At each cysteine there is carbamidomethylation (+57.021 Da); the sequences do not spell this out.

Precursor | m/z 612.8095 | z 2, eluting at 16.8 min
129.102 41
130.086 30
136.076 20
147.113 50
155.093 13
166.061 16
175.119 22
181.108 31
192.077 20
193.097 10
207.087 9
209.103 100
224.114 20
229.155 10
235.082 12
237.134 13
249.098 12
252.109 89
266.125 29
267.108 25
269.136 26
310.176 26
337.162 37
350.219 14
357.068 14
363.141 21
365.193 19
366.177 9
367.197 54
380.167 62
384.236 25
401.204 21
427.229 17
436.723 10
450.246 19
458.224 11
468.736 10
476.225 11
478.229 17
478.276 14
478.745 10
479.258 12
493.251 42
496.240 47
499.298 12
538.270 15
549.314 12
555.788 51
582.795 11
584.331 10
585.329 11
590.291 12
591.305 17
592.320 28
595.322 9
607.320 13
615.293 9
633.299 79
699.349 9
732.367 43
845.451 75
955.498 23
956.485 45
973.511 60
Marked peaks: y1 at 147.113 | y2 at 310.176 | y3 at 367.197 | y4 at 496.240 | y5 at 633.299 | y6 at 732.367 | y7 at 845.451 | y8 at 973.511 | y9^2+ at 555.788 | b2 at 252.109 | b3 at 380.167 | b4 at 493.251 | b5 at 592.320 | b6^2+ at 365.193 | b8^2+ at 458.224 | y1-H2O at 129.102 | y1-NH3 at 130.086 | y4-H2O at 478.229 | y5-H2O at 615.293 | y8-H2O at 955.498 | y8-NH3 at 956.485 | y8-NH3^2+ at 478.745 | b3-NH3 at 363.141 | b4-NH3 at 476.225 | a2 at 224.114 | int. VH at 237.134 | int. HE-H2O at 249.098 | int. HQ at 266.125 | int. HE at 267.108 | int. LVH at 350.219 | int. VHE at 366.177 | int. HQLV at 478.276 | int. LVHE at 479.258 | immonium Y at 136.076
Sequences that fit:
  [Carbamyl]-AHQLVHEGYK | high, 99%
Modified residues: carbamylation on the N-terminus
Elemental formula: C54H81N17O16
Precursor mass error: -0.2 ppm
Share of listed intensity explained: 67%
Bond coverage: 9 of 9
Protein's organism: Homo sapiens
Precursor neutral mass: 1223.604 Da
Order not fixed by the main ion series: none

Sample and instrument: organism=Homo sapiens. The sample: clinical group: histologically normal; time: adult; material: monocytes; extract: basic reversed-phase peptide fractionation; method: basic reversed-phase fractionation, LTQ Orbitrap Elite; fraction: 20. Proteins were subjected to digestion with trypsin. Fragment ions were generated by HCD.